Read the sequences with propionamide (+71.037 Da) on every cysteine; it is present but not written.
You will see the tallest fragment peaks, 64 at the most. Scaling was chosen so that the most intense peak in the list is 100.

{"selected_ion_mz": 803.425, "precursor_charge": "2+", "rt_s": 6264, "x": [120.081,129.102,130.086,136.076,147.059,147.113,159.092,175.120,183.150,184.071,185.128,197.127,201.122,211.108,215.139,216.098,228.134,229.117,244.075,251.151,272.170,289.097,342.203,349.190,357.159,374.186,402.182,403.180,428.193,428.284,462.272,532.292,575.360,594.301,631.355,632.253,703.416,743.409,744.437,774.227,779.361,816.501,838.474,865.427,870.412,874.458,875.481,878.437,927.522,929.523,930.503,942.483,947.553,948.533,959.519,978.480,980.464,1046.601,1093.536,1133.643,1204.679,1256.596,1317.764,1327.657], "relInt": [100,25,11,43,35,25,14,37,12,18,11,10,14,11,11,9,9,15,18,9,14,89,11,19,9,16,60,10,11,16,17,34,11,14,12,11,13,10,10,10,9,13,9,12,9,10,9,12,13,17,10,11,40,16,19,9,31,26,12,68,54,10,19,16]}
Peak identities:
| m/z | ion |
|---|---|
| 129.102 | y1-H2O |
| 130.086 | y1-NH3 |
| 147.059 | a1 |
| 147.113 | y1 |
| 185.128 | internal LA |
| 228.134 | internal NL |
| 289.097 | b2 |
| 349.190 | y3 |
| 374.186 | a3 |
| 402.182 | b3 |
| 462.272 | y4 |
| 575.360 | y5 |
| 703.416 | y6 |
| 816.501 | y7 |
| 1046.601 | y9 |
| 1133.643 | y10 |
| 1204.679 | y11 |
| 1317.764 | y12 |
Top hit: CNLASVMLQLLAMK (very likely, 90%)
Modified residues: only the fixed ones
Monoisotopic mass: 1604.8452 Da
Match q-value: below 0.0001
Protein match: ATP-dependent RNA helicase DHX33 (DHX33, Q9H6R0)
Residues: 437-450
Protein's organism: Homo sapiens
Measured neutral mass: 1604.835 Da

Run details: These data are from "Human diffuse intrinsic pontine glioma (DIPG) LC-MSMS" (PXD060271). The sample derives from Homo sapiens. Peptides were produced with trypsin as the protease. Note that the data were acquired on Q Exactive HF with HCD fragmentation.